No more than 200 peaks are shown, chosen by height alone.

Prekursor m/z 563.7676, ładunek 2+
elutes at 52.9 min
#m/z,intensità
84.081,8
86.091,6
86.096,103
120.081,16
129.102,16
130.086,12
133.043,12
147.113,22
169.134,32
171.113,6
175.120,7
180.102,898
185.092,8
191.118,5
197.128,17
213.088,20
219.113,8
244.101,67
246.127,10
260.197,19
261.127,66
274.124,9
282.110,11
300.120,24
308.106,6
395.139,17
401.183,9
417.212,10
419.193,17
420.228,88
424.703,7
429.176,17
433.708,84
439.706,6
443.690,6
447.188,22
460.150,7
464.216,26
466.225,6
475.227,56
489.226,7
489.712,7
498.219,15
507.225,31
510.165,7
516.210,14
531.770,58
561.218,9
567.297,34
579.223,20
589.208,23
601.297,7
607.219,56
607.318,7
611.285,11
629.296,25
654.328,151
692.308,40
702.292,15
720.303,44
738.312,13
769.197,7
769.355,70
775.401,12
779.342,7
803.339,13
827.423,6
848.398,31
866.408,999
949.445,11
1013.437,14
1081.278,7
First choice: IM(ox)PDSFC(cam)LK - 99%
Formula: C49H79N11O15S2 | Error: +0.7 ppm | Intensity explained: 61% | Backbone bonds with an ion: 8 of 8 | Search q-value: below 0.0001
Assigned peaks: y7 866.408 | y5 654.328 | imm L/I 86.096 | y3 420.228 | y7^2 433.708 | y6 769.355 | b2 261.127 | prec-CH4SO^2 531.770 | y8-CH4SO^2 475.227 | int PDSFC(cam) 607.219 | int PDSFC(cam)L 720.303 | y4 567.297 | y8^2 507.225 | y7-H2O 848.398 | int PDS 300.120 | int PDSF 447.188 | y1 147.113 | int PD 213.088 | y2 260.197 | int SFC(cam) 395.139 | b2-CH4SO 197.128 | imm F 120.081 | y1-H2O 129.102 | y8-H2O^2 498.219 | y8 1013.437 | b7-CH4SO 803.339 | y1-NH3 130.086 | imm C(cam) 133.043 | y8-CH4SO 949.445 | int PDS-H2O 282.110 | int C(cam)L-CO 246.127 | int C(cam)L 274.124 | int PD-CO 185.092 | imm K-NH3 84.081 | int DSFC(cam) 510.165 | y7-H2O^2 424.703 | int FC(cam) 308.106

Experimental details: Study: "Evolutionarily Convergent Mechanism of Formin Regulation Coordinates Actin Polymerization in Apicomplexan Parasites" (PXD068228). The sample under study is from Toxoplasma gondii ME49. Sample details: strain: ME49; extract: in-gel tryptic digest. The protease here was trypsin. The peptides were measured on Orbitrap Eclipse.